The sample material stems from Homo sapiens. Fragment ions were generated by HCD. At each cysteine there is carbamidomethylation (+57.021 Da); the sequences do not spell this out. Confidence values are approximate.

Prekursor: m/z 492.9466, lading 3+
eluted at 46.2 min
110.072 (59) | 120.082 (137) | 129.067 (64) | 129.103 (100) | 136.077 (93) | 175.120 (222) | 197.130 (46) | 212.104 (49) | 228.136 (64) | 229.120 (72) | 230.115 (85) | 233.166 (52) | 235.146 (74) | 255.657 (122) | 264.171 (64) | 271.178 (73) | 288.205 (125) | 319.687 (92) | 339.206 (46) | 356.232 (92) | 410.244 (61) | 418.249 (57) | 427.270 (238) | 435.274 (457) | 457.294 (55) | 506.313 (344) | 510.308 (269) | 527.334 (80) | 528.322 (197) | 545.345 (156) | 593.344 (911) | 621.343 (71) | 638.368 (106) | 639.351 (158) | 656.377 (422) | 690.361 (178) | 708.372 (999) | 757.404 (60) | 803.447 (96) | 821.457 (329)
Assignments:
| m/z | ion |
|---|---|
| 120.082 | immonium F |
| 175.120 | y1 |
| 212.104 | int. TQ-H2O |
| 228.136 | int. NL |
| 229.120 | int. LD |
| 230.115 | int. TQ |
| 255.657 | b5-H2O++ |
| 271.178 | y2-NH3 |
| 288.205 | y2 |
| 319.687 | b6-H2O++ |
| 339.206 | b3-NH3 |
| 356.232 | b3 |
| 410.244 | b4-NH3 |
| 418.249 | y3-NH3 |
| 427.270 | b4 |
| 435.274 | y3 |
| 506.313 | y4 |
| 510.308 | b5-H2O |
| 528.322 | b5 |
| 593.344 | y5 |
| 638.368 | b6-H2O |
| 639.351 | b6-NH3 |
| 656.377 | b6 |
| 690.361 | y6-H2O |
| 708.372 | y6 |
| 803.447 | y7-H2O |
| 821.457 | y7 |
Proposed peptides:
1. KNLATQLDSAFIR: 0.99
Modifications: none | Cleavages seen: 10 of 12 | Protein: Aldehyde dehydrogenase family 3 member B1 (ALDH3B1, P43353) | Order not fixed by the main ion series: K1-L3